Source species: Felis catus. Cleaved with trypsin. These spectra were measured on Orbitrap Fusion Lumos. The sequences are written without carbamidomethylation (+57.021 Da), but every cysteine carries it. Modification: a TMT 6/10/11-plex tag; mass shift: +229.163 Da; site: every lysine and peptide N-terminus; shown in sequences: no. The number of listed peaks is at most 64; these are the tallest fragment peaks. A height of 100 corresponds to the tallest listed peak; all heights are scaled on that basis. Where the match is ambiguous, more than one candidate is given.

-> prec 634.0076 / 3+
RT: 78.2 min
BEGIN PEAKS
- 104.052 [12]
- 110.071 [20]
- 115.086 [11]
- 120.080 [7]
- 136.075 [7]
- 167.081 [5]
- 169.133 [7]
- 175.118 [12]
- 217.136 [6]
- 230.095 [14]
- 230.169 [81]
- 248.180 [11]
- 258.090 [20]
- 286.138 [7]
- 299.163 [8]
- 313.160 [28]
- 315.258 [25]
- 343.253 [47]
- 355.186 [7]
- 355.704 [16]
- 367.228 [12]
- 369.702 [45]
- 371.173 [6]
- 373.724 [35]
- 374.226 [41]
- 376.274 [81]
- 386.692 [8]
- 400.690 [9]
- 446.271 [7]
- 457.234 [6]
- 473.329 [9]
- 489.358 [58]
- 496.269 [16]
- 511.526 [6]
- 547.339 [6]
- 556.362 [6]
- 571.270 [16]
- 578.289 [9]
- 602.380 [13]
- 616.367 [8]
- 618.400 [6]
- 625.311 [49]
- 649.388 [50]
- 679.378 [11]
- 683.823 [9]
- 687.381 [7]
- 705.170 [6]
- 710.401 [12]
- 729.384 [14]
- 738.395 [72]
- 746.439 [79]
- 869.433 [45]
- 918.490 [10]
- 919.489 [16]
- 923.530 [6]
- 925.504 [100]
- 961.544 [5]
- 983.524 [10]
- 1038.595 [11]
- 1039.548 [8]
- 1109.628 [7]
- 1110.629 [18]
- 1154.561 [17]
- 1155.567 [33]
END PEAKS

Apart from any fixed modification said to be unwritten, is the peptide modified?
Modifications to report: none.

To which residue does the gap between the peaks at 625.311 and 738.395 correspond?
The spacing comes out at 113.084. That corresponds to leucine or isoleucine (L/I), residue mass 113.084.

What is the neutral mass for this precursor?
Neutral mass = 3 × (m/z − 1.00728) = 1899.001 Da.

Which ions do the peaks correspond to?
376.274: y1+ +K
489.358: y2+ +L
649.388: y3+ +C
746.439: y4+ +P
373.724: y4++
918.490: y6+ +GD
367.228: b1+ +H
496.269: b2+ +E
625.311: b3+ +E
313.160: b3++
738.395: b4+ +L
369.702: b4++
869.433: b5+ +M
1039.548: b7+ +LG
1154.561: b8+ +D
710.401: a4+
230.095: int PC-CO
258.090: int PC
286.138: int LGD
371.173: int PCL
104.052: immonium M
110.071: immonium H
230.169: intact tag

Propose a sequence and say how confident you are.
HEELMLGDPCLK (99%)

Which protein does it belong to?
Glutamate--tRNA ligase (EPRS1, A0ABI7W2Q3), residues 658 to 669.

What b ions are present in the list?
b1, b2, b3, b4, b5, b7 and b8.

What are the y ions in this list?
y1, y2, y3, y4 and y6.